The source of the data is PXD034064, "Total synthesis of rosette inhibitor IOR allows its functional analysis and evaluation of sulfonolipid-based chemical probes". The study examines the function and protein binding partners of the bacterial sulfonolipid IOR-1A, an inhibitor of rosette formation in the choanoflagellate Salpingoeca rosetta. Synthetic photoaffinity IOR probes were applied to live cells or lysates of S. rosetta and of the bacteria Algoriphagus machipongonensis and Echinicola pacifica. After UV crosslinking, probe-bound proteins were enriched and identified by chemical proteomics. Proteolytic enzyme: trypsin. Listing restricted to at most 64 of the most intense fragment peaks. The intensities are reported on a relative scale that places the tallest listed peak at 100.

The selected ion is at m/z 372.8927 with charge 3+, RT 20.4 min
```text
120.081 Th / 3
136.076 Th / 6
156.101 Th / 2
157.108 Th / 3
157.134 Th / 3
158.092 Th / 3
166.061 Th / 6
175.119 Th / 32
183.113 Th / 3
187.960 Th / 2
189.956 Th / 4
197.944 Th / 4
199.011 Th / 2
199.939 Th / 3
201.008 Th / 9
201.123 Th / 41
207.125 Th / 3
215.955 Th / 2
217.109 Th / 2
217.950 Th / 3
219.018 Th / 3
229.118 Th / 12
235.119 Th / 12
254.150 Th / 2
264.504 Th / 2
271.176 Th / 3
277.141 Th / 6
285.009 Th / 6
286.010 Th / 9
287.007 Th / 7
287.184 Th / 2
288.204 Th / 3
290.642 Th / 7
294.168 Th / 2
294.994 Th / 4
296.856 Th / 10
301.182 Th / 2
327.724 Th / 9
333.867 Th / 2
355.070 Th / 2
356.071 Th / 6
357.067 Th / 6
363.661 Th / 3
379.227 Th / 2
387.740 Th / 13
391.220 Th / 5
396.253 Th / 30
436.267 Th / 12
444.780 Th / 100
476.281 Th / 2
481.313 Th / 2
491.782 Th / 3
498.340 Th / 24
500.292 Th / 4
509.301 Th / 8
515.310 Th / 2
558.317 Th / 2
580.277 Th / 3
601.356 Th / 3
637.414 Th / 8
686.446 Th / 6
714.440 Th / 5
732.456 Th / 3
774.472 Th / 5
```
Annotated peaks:
y1-H2O	157.11
y1-NH3	158.09
y1	175.12
a2	201.12
internal-PH-CO	207.13
b2	229.12
internal-PH	235.12
y6(3+)	264.50
y2-NH3	271.18
y2	288.20
internal-HR	294.17
y7(3+)	296.86
y5(2+)	327.72
y6-NH3(2+)	387.74
internal-PHR	391.22
y6(2+)	396.25
y7-NH3(2+)	436.27
y7(2+)	444.78
y4-NH3	481.31
y4	498.34
y8-H2O(2+)	500.29
y8(2+)	509.30
internal-PHRPI	601.36
y5-NH3	637.41
internal-PHRPII	714.44
y6-NH3	774.47
Proposed peptide: VEPHRPIIR (almost certain)
Theoretical neutral mass: 1115.6564 Da
Precursor mass error: -0.1 ppm
Share of listed intensity explained: 71%
Protein match: RRM domain-containing protein (PTSG_03055, F2U446)
Measured neutral mass: 1115.656 Da
Order taken from the database: P6-I7